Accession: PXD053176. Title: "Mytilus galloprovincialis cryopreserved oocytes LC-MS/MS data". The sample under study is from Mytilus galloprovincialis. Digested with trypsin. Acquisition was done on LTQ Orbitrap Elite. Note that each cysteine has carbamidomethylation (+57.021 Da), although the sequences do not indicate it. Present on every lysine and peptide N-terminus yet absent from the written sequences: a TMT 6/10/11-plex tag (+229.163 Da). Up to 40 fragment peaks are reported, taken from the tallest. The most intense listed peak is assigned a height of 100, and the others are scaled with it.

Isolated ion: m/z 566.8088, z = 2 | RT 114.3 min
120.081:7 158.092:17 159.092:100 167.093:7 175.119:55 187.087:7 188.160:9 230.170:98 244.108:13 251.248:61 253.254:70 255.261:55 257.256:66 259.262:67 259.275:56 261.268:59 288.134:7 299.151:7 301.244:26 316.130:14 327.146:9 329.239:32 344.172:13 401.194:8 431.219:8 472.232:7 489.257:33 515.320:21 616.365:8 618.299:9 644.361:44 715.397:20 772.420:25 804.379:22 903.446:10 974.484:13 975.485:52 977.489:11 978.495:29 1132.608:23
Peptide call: VWEAGWR
Probability correct: 0.99
Modifications: only the fixed ones
Formula: C51[13C]4H78N13[15N]O12
Matched intensity: 47%
Cleavages seen: 6 of 6
Protein: Adiponectin receptor (MGAL_10B065450, A0A8B6ELA2)
Protein positions: 106-112
Organism: Mytilus galloprovincialis
Observed mass: 1131.603 Da
Order taken from the database: none
Explained peaks: 158.092 y1-NH3 | 159.092 W immonium | 175.119 y1 | 230.170 tag ion | 301.244 a1 | 329.239 b1 | 344.172 y2-NH3 | 401.194 y3-NH3 | 472.232 y4-NH3 | 489.257 y4 | 515.320 b2 | 616.365 a3 | 618.299 y5 | 644.361 b3 | 715.397 b4 | 772.420 b5 | 804.379 y6 | 1132.608 p